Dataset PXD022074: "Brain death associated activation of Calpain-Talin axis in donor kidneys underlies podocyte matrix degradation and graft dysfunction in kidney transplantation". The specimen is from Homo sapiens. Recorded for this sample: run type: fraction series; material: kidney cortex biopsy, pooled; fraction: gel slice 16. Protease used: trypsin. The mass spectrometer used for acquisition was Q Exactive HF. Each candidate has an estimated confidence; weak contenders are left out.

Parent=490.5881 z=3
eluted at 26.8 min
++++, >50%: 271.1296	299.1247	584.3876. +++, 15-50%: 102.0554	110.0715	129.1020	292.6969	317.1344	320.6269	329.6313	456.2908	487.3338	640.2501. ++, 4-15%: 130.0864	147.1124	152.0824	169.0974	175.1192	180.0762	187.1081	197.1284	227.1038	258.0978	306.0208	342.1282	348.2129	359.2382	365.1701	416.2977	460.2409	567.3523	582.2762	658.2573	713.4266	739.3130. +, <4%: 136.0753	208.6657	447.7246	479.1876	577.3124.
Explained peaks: [(584.3876, "y5"), (299.1247, "b2-H2O"), (329.6313, "b5(2+)"), (102.0554, "imm E"), (292.6969, "y5(2+)"), (129.1020, "y1-H2O"), (640.2501, "b5-H2O"), (317.1344, "b2"), (487.3338, "y4"), (110.0715, "imm H"), (320.6269, "b5-H2O(2+)"), (342.1282, "internal PED"), (348.2129, "y6-H2O(2+)"), (713.4266, "y6"), (152.0824, "a1"), (739.3130, "b6-H2O"), (147.1124, "y1"), (227.1038, "internal PE"), (130.0864, "y1-NH3"), (416.2977, "y3"), (658.2573, "b5"), (180.0762, "b1"), (169.0974, "internal PA"), (577.3124, "y10(2+)"), (479.1876, "internal HPED")]
Best candidate: [Acetyl]-HHPEDVEPALRK (confidence 90%)
PTMs: acetylation on the N-terminus
Formula: C64H100N20O20
Theoretical neutral mass: 1468.7423 Da
Cleavages seen: 8 of 11
Taxon: Homo sapiens